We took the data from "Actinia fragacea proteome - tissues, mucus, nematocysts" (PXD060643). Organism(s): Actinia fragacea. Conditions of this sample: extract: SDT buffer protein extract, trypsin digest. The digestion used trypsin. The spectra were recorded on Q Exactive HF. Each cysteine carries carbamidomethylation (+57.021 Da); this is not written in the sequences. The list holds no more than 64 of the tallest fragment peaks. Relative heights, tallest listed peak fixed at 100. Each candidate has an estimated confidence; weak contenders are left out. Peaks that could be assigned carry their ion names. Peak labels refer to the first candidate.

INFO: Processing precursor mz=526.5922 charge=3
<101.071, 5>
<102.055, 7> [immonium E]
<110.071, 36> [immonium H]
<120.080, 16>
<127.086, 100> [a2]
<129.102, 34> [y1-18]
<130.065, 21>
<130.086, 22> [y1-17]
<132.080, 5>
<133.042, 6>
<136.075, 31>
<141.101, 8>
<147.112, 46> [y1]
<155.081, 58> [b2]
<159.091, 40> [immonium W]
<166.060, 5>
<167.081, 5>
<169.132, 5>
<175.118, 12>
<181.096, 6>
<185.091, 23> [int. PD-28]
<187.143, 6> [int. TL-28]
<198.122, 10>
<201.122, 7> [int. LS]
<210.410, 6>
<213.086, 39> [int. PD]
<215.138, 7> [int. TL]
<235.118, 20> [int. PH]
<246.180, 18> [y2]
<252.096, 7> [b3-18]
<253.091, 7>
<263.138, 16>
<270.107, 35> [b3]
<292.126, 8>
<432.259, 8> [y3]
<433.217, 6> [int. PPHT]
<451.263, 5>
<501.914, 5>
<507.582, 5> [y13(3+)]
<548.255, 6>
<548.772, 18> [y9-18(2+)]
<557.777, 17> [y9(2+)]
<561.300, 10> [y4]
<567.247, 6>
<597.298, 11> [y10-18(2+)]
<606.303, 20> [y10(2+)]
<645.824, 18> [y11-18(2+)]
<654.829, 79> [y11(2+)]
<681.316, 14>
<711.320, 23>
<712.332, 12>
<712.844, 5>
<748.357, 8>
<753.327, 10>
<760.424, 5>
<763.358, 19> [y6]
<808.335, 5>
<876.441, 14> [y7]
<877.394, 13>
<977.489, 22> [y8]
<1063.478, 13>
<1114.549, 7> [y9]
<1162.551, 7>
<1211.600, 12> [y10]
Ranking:
* GPDPPHTLSDEWVK	99%
Modified residues: none | Elemental formula: C71H104N18O23 | Calculated mass: 1576.7522 Da | Explained intensity: 71% | Bonds covered: 12 of 13 | Observed mass: 1576.755 Da | Order not shown by the fragments: S9-D10